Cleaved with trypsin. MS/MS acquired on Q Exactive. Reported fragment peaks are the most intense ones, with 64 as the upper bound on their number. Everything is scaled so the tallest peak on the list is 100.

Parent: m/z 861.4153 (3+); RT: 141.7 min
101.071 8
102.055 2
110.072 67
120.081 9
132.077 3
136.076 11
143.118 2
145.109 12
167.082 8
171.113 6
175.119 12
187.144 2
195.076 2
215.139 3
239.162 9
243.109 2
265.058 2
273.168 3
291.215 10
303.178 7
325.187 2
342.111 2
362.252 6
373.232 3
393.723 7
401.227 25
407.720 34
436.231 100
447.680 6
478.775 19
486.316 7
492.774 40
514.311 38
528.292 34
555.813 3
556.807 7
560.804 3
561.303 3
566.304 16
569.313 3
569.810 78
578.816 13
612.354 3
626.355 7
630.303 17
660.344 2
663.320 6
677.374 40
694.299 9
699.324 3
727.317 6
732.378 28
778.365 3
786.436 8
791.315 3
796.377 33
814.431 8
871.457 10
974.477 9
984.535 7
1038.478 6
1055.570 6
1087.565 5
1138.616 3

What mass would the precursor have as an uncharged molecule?
A neutral mass of 2581.224 Da follows from (m/z − 1.00728) × 3.

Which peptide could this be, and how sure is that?
(itraq4)-QGAIYHGLATLLNQPS(ph)PM(ox)M(ox)QR [0.90]; else (itraq4)-QGAIYHGLAT(ph)LLNQPSPM(ox)M(ox)QR [0.10]
The fragments leave the site open.

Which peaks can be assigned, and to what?
Imm-Q	101.071
Imm-H	110.072
Imm-Y	136.076
GL-CO internal	143.118
tag ion	145.109
GL internal	171.113
y1	175.119
TL-CO internal	187.144
TL internal	215.139
NQ internal	243.109
PS(ph) internal	265.058
b1	273.168
y2	303.178
a3	373.232
b3	401.227
b6(2+)	407.720
b7(2+)	436.231
a4	486.316
b8(2+)	492.774
b4	514.311
b9(2+)	528.292
b10-H2O(2+)	569.810
b10(2+)	578.816
b11-H2O(2+)	626.355
y5-CH4SO	630.303
b5-NH3	660.344
b5	677.374
y5	694.299
a6	786.436
b6	814.431
b7	871.457
b8	984.535
b9	1055.570
b10-H2O	1138.616